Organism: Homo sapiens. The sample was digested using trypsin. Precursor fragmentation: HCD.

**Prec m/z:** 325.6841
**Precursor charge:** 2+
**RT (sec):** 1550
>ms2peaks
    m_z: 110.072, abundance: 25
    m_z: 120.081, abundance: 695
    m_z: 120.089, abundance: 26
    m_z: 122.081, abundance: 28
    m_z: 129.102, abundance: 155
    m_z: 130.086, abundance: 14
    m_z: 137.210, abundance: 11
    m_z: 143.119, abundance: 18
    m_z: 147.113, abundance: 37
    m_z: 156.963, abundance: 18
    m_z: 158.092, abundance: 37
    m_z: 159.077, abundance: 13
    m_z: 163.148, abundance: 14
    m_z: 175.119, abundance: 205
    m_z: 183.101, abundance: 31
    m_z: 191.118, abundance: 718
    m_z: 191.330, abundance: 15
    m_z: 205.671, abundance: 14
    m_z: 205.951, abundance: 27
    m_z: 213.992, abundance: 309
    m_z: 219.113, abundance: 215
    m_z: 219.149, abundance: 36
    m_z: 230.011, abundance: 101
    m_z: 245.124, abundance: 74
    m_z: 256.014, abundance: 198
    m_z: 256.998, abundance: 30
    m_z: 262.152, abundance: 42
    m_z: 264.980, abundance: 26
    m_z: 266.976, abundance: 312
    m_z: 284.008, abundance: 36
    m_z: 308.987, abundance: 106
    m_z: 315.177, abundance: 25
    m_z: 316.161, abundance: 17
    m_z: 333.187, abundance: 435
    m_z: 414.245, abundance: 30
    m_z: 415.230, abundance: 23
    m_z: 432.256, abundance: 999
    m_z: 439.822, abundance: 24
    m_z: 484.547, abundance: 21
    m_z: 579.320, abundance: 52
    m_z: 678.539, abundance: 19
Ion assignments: y1 175.12, y2 262.15, y3 333.19, y4 432.26, y5 579.32, b2 219.11, y1-NH3 158.09, y2-NH3 245.12, y3-H2O 315.18, y3-NH3 316.16, y4-H2O 414.25, y4-NH3 415.23, a2 191.12, int(AS) 159.08, immonium F 120.08
Top hit: AFVASR
Assignment confidence: very high
Alternatives: n/a
Modified residues: none; Explained intensity: 68%; Taxon: Homo sapiens; Observed mass: 649.354 Da